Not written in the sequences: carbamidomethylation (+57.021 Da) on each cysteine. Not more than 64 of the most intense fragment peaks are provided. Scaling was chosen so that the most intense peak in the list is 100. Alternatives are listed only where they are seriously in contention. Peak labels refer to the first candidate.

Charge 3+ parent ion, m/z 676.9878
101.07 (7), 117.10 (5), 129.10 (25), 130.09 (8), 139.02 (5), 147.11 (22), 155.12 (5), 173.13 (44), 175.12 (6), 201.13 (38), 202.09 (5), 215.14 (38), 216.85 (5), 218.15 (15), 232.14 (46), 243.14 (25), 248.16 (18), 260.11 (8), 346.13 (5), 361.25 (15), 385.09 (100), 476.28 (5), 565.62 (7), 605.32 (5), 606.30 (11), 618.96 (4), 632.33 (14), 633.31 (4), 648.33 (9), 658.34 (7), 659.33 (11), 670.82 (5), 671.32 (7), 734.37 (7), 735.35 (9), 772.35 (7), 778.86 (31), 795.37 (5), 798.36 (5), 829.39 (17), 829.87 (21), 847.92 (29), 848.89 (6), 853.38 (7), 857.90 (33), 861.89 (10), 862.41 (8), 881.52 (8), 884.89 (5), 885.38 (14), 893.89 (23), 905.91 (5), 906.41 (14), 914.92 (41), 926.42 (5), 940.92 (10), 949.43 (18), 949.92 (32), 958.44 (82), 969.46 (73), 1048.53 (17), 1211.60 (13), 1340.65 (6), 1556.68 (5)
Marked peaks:
- 147.11: y1
- 248.16: y2
- 361.25: y3
- 476.28: y4
- 605.32: y5
- 734.37: y6
- 1048.53: y9
- 1211.60: y10
- 606.30: y10^2+
- 1340.65: y11
- 670.82: y11^2+
- 735.35: y12^2+
- 778.86: y13^2+
- 829.39: y14^2+
- 857.90: y15^2+
- 914.92: y16^2+
- 958.44: y17^2+
- 201.13: b2
- 129.10: y1-H2O
- 130.09: y1-NH3
- 848.89: y15-H2O^2+
- 905.91: y16-H2O^2+
- 906.41: y16-NH3^2+
- 949.43: y17-H2O^2+
- 949.92: y17-NH3^2+
- 173.13: a2
- 202.09: internal SN
- 215.14: internal LT
- 346.13: internal SEE
- 671.32: y11^2+ 13C
First choice: ISNGTSEEYGEKEEDLTK
Conf.: confident
Mods: none
Mass error: +12.0 ppm
Intensity explained: 53%
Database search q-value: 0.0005
Protein's organism: Brochothrix thermosphacta

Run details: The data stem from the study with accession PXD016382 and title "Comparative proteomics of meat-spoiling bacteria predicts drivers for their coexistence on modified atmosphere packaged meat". Protease: trypsin. The spectra come from Q Exactive HF-X, and fragmentation was by HCD.